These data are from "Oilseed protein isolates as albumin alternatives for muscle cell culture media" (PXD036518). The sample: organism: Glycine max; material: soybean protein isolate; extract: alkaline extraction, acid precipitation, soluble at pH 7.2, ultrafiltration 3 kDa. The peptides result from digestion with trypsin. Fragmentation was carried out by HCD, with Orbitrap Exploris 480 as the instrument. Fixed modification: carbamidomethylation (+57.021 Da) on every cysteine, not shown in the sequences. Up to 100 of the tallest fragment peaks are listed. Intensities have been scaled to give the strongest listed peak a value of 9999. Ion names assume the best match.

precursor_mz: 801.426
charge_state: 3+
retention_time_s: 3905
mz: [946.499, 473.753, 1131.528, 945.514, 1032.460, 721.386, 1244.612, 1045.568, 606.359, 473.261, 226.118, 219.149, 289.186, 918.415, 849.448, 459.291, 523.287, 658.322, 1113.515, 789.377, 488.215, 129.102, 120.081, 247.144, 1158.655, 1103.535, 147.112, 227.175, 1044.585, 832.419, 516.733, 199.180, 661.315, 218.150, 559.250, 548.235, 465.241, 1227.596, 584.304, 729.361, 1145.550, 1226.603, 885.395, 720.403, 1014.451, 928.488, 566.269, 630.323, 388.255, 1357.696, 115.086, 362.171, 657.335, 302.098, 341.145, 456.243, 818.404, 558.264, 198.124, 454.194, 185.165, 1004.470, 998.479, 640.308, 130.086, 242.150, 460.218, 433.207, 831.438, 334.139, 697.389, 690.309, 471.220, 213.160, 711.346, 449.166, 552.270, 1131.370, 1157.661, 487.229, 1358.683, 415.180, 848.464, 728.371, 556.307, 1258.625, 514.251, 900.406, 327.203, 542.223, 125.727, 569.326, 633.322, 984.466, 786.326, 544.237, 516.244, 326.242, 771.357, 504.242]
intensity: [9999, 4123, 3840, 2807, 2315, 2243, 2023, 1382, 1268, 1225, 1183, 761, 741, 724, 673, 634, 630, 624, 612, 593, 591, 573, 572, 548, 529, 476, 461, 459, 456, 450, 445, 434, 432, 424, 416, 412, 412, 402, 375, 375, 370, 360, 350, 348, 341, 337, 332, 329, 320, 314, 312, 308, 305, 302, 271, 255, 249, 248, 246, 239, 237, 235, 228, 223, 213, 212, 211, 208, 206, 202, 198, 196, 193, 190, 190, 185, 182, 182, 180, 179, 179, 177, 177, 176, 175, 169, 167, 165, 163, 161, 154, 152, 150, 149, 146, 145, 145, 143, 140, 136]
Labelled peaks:
mz,ion
147.112,y1
218.150,y2
289.186,y3
388.255,y4
459.291,y5
606.359,y6
721.386,y7
849.448,y8
946.499,y9
473.753,y9²⁺
1045.568,y10
523.287,y10²⁺
1158.655,y11
247.144,b2
362.171,b3
548.235,b5
661.315,b6
789.377,b7
918.415,b8
1032.460,b10
1131.528,b11
1244.612,b12
1357.696,b13
129.102,y1-H2O
130.086,y1-NH3
832.419,y8-NH3
465.241,y9-NH3²⁺
900.406,b8-H2O
1014.451,b10-H2O
1113.515,b11-H2O
1226.603,b12-H2O
1227.596,b12-NH3
219.149,a2
633.322,a6
1004.470,a10
1103.535,a11
185.165,internal-VL-CO
198.124,internal-PQ-CO
199.180,internal-LI-CO
213.160,internal-VL
226.118,internal-PQ
227.175,internal-LI
242.150,internal-LQ
302.098,internal-DGE
326.242,internal-VLI
327.203,internal-GGVL
334.139,internal-N[Deamidated]FA
341.145,internal-PQN[Deamidated]
415.180,internal-DGEL
433.207,internal-N[Deamidated]FAV
449.166,internal-FDGE
488.215,internal-PQN[Deamidated]F
559.250,internal-PQN[Deamidated]FA
658.322,internal-PQN[Deamidated]FAV
120.081,F immonium
Peptide candidates:
- VFDGELQEGGVLIVPQN[Deamidated]FAVAAK (prob. 0.95)
- VFDGELQEGGVLIVPQ[Deamidated]NFAVAAK (prob. 0.05)
These differ only in where the modification sits.
Modified residues: deamidation on N17 | Formula: C110H172N26O34 | Intensity explained: 77% | Cleavages seen: 19 of 22 | Order not fixed by the main ion series: V1-F2, G4-E5